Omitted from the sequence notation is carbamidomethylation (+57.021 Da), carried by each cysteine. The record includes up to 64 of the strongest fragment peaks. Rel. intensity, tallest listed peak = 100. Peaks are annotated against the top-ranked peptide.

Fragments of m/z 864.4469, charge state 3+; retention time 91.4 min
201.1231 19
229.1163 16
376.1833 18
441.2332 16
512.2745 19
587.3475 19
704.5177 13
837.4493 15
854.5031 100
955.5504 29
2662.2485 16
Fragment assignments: 587.35 = y5, 854.50 = y8, 955.55 = y9, 229.12 = b2, 376.18 = b3, 201.12 = a2
Proposed sequence: IDFLYVEQEVVADDTPAVEAVLR
Confidence in the match: possible
Observed mass: 2590.319 Da

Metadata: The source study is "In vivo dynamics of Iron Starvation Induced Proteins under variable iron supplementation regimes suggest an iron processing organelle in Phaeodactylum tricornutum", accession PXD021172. The sample was taken from Phaeodactylum tricornutum. The sample: material: cells. The digest was prepared with trypsin. Run on Q Exactive Plus.